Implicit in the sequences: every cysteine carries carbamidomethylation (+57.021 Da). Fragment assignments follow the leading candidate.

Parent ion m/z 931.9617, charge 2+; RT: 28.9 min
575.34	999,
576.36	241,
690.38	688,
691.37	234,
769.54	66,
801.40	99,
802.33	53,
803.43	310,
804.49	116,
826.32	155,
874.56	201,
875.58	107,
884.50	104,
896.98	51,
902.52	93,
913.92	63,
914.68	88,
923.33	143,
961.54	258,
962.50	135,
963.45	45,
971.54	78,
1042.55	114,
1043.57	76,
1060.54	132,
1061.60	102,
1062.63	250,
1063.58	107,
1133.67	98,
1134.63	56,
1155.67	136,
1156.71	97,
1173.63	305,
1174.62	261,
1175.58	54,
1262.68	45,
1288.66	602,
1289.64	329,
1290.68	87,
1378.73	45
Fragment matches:
575.34 y5
690.38 y6 +D
803.43 y7 +L
874.56 y8 +A
961.54 y9 +S
1062.63 y10 +T
1133.67 y11 +A
1262.68 y12 +E
769.54 y14++ +CD
801.40 b7
902.52 b8 +T
1060.54 b10 +SA
1173.63 b11 +L
1288.66 b12 +D
884.50 b8-H2O
971.54 b9-H2O
1042.55 b10-H2O
1155.67 b11-H2O
923.33 p-H2O++
576.36 y5 13C
691.37 y6 13C
802.33 b7 13C
804.49 y7 13C
875.58 y8 13C
962.50 y9 13C
1043.57 b10-H2O 13C
1061.60 b10 13C
1063.58 y10 13C
1134.63 y11 13C
1156.71 b11-H2O 13C
1174.62 b11 13C
1289.64 b12 13C
Top candidate: VLLCDEATSALDPTTTR
Confidence: 99%
PTMs: only the fixed ones | Chemical formula: C77H131N21O30S | Monoisotopic mass: 1861.9091 Da | Matched intensity: 92% | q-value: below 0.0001 | Measured neutral mass: 1861.909 Da | Stretches of unproven order: V1-L3, C4-D5, P13-R17

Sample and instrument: Sample origin: Eubacterium limosum. Sample details: strain: ATCC 8486; material: cells; medium: defined medium with 50 mM proline betaine; treatment: growth substrate proline betaine. enzyme=trypsin. Analysis was carried out on Orbitrap Fusion. Expect fragment mass errors of up to 0.5 m/z.